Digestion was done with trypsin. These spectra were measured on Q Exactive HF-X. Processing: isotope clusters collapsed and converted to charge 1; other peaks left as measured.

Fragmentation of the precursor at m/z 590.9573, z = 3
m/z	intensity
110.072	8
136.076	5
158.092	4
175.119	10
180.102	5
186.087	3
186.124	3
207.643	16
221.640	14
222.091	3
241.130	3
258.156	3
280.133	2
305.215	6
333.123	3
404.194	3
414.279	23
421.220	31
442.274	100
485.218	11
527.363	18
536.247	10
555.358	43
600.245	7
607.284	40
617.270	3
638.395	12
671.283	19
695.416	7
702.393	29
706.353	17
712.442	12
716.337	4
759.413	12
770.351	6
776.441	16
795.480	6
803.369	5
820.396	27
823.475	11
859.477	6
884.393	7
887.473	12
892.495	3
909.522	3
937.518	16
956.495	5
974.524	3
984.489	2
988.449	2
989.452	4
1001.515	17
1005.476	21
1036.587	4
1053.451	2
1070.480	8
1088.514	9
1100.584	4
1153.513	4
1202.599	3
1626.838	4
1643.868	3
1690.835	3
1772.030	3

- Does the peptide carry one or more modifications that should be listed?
  Affirmative: a TMTpro tag on the N-terminus, oxidation on M3 and oxidation on M11.

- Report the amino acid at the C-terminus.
  Arginine (R)

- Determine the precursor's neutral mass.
  The value is 1769.850 Da, the product of (m/z − 1.00728) and 3.

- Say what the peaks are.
  110.072 is Imm-H; 136.076 is Imm-Y; 158.092 is y1-NH3; 175.119 is y1; 186.087 is internal GQ; 221.640 is b1 2+; 258.156 is y2-CH4SO; 305.215 is whole tag; 333.123 is internal M[+15.9949]GQ; 414.279 is a1; 421.220 is y3-CH4SO; 442.274 is b1; 485.218 is y3; 527.363 is a2; 536.247 is y4-CH4SO; 555.358 is b2; 600.245 is y4; 607.284 is y5-CH4SO; 638.395 is b3-CH4SO; 671.283 is y5; 695.416 is b4-CH4SO; 702.393 is b3; 706.353 is y6-CH4SO; 759.413 is b4; 770.351 is y6; 820.396 is y7-CH4SO; 823.475 is b5-CH4SO; 859.477 is a5; 884.393 is y7; 887.473 is b5; 937.518 is b6-CH4SO; 984.489 is b6-NH3; 1001.515 is b6; 1005.476 is y9-CH4SO; 1036.587 is b7-CH4SO; 1100.584 is b7

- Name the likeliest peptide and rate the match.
  [+304.2071]-HIM[+15.9949]GQNVADYM[+15.9949]R [99%]